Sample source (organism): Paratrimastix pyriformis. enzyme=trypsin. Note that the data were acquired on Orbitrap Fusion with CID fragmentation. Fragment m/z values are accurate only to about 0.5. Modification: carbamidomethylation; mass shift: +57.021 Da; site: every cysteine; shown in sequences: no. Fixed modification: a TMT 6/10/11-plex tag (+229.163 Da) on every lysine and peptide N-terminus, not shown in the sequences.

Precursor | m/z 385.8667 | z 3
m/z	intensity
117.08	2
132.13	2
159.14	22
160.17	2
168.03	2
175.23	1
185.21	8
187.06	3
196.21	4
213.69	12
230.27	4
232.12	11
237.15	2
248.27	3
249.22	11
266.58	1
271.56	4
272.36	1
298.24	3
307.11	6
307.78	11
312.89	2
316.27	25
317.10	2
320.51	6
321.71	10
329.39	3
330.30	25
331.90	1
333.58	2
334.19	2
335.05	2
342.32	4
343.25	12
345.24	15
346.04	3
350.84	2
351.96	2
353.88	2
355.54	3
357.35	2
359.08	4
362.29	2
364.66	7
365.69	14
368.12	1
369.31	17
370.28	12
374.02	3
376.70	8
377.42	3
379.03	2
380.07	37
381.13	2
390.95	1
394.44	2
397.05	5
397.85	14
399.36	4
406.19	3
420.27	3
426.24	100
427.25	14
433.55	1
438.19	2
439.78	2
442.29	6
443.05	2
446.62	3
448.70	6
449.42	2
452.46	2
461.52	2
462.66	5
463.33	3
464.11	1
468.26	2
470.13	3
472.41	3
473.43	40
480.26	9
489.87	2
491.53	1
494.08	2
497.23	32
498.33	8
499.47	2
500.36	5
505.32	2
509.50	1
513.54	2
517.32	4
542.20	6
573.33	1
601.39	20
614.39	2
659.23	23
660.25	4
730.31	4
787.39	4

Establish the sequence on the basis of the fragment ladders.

The neutral mass calculated from the precursor m/z 385.8667 and charge 3+ is 1154.578 Da.

In the y series, reading runs from the C-terminus and begins at water plus a proton (19.018):
y2 232.12: +213.10 = possibly G + R, or N + V (order not shown)
y3 369.31: +137.19 = H
y4 426.24: +56.93 = G
y5 497.23: +70.99 = A
From the final y ion to the full peptide (MH+): 658.36 = a gap, left open

b series, reading in from the N-terminus, initial value a proton (1.007):
b1 345.24: +344.23 = D with the terminal +229.16
b2 473.43: +128.19 = Q
b3 659.23: +185.80 = W
b4 730.31: +71.08 = A
b5 787.39: +57.08 = G
Last b -> MH+ - H2O (whole peptide): 350.18 = a gap, left open

Combined: DQWAGH{213.10}. These steps give only the mass of each gap.

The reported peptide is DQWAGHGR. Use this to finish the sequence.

Gap 213.10 -> GR (213.123)
Calculated mass 1154.578 Da; observed 1154.578 Da.

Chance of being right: 99%
Peaks accounted for:
232.12	y2+
369.31	y3+
426.24	y4+
213.69	y4++
497.23	y5+
249.22	y5++
342.32	y6++
406.19	y7++
345.24	b1+
473.43	b2+
659.23	b3+
330.30	b3++
730.31	b4+
365.69	b4++
787.39	b5+
480.26	y5-NH3+
380.07	precursor-H2O+++
159.14	immonium W
427.25	y4+ isotope
498.33	y5+ isotope
660.25	b3+ isotope